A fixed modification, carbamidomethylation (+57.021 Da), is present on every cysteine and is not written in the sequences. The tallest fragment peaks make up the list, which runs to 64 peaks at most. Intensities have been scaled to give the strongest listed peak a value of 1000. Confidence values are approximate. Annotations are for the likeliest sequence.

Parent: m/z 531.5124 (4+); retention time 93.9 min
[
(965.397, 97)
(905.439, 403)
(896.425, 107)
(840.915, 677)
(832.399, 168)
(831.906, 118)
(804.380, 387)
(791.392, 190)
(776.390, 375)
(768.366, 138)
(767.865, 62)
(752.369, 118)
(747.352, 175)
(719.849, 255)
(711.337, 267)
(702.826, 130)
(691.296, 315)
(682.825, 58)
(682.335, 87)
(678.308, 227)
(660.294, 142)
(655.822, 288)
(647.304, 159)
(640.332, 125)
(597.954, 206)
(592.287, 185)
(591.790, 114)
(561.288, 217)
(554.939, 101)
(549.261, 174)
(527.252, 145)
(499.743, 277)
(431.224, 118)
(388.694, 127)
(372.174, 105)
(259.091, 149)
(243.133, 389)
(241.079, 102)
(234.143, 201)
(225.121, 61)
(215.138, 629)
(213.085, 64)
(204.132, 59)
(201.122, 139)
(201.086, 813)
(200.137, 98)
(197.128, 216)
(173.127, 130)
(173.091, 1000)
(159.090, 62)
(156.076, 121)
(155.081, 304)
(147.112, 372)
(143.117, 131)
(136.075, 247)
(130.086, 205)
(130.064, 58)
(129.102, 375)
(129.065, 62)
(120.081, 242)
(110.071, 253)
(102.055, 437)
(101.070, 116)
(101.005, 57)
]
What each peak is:
immonium Q	101.070
immonium E	102.055
immonium H	110.071
y1-H2O	129.102
y1-NH3	130.086
y1	147.112
a2	173.091
b2	201.086
int. EI-CO	215.138
int. EI-H2O	225.121
int. EE-H2O	241.079
int. EI	243.133
int. EE	259.091
int. EIE	372.174
y4	527.252
y9++	591.790
y5	640.332
y10-NH3++	647.304
y10++	655.822
y11-NH3++	711.337
y11++	719.849
y12-NH3++	767.865
y12++	776.390
y13-H2O++	831.906
y13-NH3++	832.399
y13++	840.915
y14-H2O++	896.425
y14++	905.439
Likeliest peptide: AEIEELQQREQELDQHK
Certainty: 0.99
Other possibilities: none
Mods: none | Chemical formula: C88H143N27O34 | Calculated monoisotopic mass: 2122.0291 Da | Mass error: -4.0 ppm | Explained intensity: 59% | Backbone bonds with an ion: 10 of 16 | Measured neutral mass: 2122.020 Da

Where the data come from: The analysed material came from Homo sapiens. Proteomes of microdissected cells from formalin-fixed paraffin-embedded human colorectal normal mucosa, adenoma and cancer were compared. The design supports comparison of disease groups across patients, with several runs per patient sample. Sample conditions: material: colorectal tissue, microdissected cells (FFPE); clinical group: adenoma. The sample was digested using trypsin. Frag. method: HCD.